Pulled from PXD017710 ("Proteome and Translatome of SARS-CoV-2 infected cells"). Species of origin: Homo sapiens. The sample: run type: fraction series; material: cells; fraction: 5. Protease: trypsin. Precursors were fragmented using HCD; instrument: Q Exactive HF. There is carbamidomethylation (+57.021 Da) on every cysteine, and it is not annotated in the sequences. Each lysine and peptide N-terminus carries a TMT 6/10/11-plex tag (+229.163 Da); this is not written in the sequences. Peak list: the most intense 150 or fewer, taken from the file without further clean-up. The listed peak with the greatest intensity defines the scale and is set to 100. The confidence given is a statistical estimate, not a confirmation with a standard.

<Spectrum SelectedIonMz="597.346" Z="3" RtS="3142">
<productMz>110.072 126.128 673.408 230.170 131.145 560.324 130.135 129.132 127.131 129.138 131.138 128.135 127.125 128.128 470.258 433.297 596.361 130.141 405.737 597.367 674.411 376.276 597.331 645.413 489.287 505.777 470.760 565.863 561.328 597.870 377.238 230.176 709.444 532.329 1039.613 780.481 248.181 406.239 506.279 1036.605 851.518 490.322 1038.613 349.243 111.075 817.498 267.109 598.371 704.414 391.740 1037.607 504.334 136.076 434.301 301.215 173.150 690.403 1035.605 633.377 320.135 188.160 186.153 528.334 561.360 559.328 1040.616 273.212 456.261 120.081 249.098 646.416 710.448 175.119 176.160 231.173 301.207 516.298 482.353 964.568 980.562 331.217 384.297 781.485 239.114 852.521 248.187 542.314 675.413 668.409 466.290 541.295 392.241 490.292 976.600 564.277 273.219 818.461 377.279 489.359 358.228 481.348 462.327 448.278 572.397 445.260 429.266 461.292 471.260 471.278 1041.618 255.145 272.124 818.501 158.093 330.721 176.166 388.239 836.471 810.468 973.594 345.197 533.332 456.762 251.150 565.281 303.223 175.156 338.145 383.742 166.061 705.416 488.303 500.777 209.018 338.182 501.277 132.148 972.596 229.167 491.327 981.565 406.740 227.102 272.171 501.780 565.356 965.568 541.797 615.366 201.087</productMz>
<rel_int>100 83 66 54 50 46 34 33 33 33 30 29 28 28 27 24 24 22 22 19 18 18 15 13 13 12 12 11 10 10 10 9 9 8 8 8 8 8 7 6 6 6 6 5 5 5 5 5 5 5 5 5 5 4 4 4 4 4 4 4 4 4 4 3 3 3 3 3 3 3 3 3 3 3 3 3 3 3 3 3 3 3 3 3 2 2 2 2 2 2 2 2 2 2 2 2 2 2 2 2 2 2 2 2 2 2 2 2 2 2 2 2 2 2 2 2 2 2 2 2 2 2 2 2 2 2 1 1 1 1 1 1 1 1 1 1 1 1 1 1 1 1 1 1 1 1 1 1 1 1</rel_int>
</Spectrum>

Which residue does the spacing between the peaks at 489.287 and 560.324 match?
gap=71.037; residue=alanine (A); residue mass=71.037

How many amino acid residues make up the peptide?
13 residues in total.

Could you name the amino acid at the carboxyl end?
Lysine, i.e. K.

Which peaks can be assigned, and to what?
| m/z | ion |
|---|---|
| 110.072 | Imm-H |
| 126.128 | tag reporter |
| 673.408 | b5 |
| 230.170 | cleaved tag |
| 131.145 | tag reporter |
| 560.324 | b4 |
| 130.135 | tag reporter |
| 129.132 | tag reporter |
| 127.131 | tag reporter |
| 129.138 | tag reporter |
| 131.138 | tag reporter |
| 128.135 | tag reporter |
| 127.125 | tag reporter |
| 128.128 | tag reporter |
| 470.258 | b7^2 |
| 433.297 | y2 |
| 130.141 | tag reporter |
| 405.737 | b6^2 |
| 674.411 | b5 M+1 |
| 376.276 | y1 |
| 645.413 | a5 |
| 489.287 | b3 |
| 505.777 | b8^2 |
| 470.760 | b7^2 M+1 |
| 561.328 | b4 M+1 |
| 709.444 | y4 |
| 532.329 | a4 |
| 780.481 | y5 |
| 406.239 | b6^2 M+1 |
| 506.279 | b8^2 M+1 |
| 851.518 | y6 |
| 111.075 | Imm-H M+1 |
| 267.109 | int HE |
| 136.076 | Imm-Y |
| 434.301 | y2 M+1 |
| 320.135 | int HEA-H2O |
| 249.098 | int HE-H2O |
| 646.416 | a5 M+1 |
| 710.448 | y4 M+1 |
| 231.173 | cleaved tag M+1 |
| 980.562 | y7 |
| 331.217 | b1 |
| 781.485 | y5 M+1 |
| 239.114 | int HE-CO |
| 852.521 | y6 M+1 |
| 542.314 | b4-H2O |
| 675.413 | b5 M+2 |
| 541.295 | b9^2 |
| 490.292 | b3 M+1 |
| 377.279 | y1 M+1 |
| 461.292 | a3 |
| 471.260 | b7^2 M+2 |
| 471.278 | b3-H2O |
| 272.124 | int EAA |
| 388.239 | b2 |
| 810.468 | b6 |
| 533.332 | a4 M+1 |
| 251.150 | int LH |
| 303.223 | a1 |
| 338.145 | int HEA |
| 132.148 | tag reporter M+1 |
| 981.565 | y7 M+1 |
| 406.740 | b6^2 M+2 |
| 541.797 | b9^2 M+1 |
| 201.087 | int EA |

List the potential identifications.
TGTALHEAALYGK (confidence 99%)

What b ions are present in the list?
b1, b2, b3, b4, b5, b6, b7, b8 and b9.

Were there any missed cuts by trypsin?
Missed cleavages: none.